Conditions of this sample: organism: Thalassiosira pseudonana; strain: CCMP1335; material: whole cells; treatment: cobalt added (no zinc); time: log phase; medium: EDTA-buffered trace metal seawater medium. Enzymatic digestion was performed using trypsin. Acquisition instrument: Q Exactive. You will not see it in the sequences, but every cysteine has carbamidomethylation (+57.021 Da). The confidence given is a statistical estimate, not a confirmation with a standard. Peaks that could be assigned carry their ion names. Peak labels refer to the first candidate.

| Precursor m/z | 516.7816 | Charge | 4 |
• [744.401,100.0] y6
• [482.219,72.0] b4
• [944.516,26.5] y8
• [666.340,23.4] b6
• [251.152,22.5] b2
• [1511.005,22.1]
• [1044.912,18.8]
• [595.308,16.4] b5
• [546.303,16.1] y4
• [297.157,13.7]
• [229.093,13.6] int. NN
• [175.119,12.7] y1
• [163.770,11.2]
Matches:
  HLACLALNNLSIPTENKR, 90%
Elemental formula: C88H150N28O27S
Calculated mass: 2063.0946 Da
Intensity explained: 82%
Bond coverage: 8 of 17
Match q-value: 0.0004
Order not shown by the fragments: H1-L2, A3-C4, L7-L10, S11-I12, P13-T14, E15-K17